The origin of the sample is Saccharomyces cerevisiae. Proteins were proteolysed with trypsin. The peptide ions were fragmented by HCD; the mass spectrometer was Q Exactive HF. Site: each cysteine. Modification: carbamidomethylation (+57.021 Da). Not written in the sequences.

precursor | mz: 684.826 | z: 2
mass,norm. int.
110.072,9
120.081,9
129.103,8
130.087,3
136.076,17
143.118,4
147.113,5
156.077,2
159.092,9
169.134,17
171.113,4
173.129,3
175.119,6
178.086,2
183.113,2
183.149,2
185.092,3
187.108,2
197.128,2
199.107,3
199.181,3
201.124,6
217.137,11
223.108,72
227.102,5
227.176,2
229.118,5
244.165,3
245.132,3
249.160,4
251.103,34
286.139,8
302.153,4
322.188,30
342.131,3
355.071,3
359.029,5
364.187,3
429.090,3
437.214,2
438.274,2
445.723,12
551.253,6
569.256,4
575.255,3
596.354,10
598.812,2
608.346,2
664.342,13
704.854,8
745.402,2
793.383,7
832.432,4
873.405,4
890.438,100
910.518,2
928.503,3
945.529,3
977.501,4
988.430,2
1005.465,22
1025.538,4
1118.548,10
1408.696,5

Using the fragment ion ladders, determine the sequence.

Precursor m/z = 684.826, charge = 2+, neutral mass = 1367.637 Da.

y ions in order from the C-terminus, measured from water plus a proton (19.018):
y1 175.119: +156.101 = R
y2 322.188: +147.069 = F
y3 437.214: +115.026 = D
y4 551.253: +114.039 = N
y5 664.342: +113.089 = L/I
y6 793.383: +129.041 = E
y7 890.438: +97.055 = P
y8 1005.465: +115.027 = D
y9 1118.548: +113.083 = L/I
Whole peptide (MH+) minus the last y ion: 250.10 = a gap, perhaps S + Y

b ladder, read from the N-terminal end, beginning with a proton (1.007):
b2 251.103: +250.096 = a gap, perhaps S + Y
b3 364.187: +113.084 = L/I

What the steps support is (250.096 Da)LDPELNDFR; they leave the rest open. I and L are not distinguished.

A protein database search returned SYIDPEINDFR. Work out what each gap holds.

250.096 Da is SY, whose residues add up to 250.095.
The whole peptide comes to 1367.636 Da, against 1367.637 measured.

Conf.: 99%
Fragment assignments:
m/z 120.081: imm F
m/z 136.076: imm Y
m/z 175.119: y1
m/z 199.107: PE-CO internal
m/z 201.124: ID-CO internal
m/z 223.108: a2
m/z 227.102: PE internal
m/z 229.118: ID internal
m/z 251.103: b2
m/z 322.188: y2
m/z 342.131: DPE internal
m/z 364.187: b3
m/z 437.214: y3
m/z 445.723: y7^2
m/z 551.253: y4
m/z 569.256: PEIND internal
m/z 664.342: y5
m/z 793.383: y6
m/z 873.405: y7-NH3
m/z 890.438: y7
m/z 988.430: y8-NH3
m/z 1005.465: y8
m/z 1118.548: y9